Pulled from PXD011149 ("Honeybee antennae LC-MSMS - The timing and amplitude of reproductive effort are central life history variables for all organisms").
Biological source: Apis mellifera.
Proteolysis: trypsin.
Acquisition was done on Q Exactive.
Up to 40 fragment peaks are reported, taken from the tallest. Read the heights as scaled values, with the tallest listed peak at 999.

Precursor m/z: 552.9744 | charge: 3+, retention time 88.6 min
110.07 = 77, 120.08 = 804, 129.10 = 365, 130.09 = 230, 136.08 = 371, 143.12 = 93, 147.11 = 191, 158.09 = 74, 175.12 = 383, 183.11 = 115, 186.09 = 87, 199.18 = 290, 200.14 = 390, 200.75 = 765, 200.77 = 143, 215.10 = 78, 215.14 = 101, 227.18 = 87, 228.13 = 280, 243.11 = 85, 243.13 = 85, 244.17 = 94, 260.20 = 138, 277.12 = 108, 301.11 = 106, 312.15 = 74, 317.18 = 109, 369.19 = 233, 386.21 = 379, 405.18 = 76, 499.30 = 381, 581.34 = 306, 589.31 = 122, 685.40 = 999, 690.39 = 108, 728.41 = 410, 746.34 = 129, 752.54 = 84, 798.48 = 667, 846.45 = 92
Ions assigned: 120.08 = imm(F), 158.09 = y1-NH3, 175.12 = y1, 199.18 = internal-IL-CO, 200.14 = a2, 227.18 = internal-IL, 228.13 = b2, 243.11 = internal-QN, 277.12 = internal-FE, 369.19 = y3-NH3, 386.21 = y3, 405.18 = internal-FEQ, 499.30 = y4, 581.34 = y5-NH3, 685.40 = y6, 746.34 = b6, 798.48 = y7
Top candidate: NIFEQNILSVLPNR (0.99)
Mods: none; Precursor error: +1.1 ppm; Share of listed intensity explained: 58%; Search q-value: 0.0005; Species: Apis mellifera; Order not shown by the fragments: N1-I2, F3-N6, S9-V10, P12-N13